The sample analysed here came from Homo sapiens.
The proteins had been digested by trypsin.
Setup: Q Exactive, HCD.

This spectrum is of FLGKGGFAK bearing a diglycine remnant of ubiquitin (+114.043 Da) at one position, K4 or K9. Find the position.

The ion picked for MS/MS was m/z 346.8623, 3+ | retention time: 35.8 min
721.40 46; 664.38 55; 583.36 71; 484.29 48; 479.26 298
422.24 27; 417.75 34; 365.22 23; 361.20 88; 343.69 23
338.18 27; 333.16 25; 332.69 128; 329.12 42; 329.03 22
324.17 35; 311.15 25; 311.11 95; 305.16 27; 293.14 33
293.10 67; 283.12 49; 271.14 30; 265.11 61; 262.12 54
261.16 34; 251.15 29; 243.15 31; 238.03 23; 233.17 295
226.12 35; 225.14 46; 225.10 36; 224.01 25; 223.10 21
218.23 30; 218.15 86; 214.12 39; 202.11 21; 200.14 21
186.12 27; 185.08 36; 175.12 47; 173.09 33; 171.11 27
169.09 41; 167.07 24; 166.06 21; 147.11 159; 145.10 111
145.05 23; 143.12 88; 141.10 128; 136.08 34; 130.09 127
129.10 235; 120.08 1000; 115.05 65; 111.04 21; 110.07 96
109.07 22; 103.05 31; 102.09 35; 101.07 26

The answer is K4, corresponding to FLGK(gg)GGFAK. Take y1 at 147.11, y2 at 218.15 and y4 at 422.24: this evidence fits K4 and not K9.

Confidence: 0.99
Peak assignments: 120.08 F immonium | 479.26 y5 | 233.17 a2 | 129.10 y1-H2O | 147.11 y1 | 130.09 y1-NH3 | 143.12 int(LG-CO) | 361.20 y6++ | 218.15 y2 | 115.05 int(GG) | 262.12 int(GGF) | 721.40 y6 | 261.16 b2 | 422.24 y4 | 171.11 int(LG) | 333.16 int(GGFA) | 365.22 y3 | 200.14 y2-H2O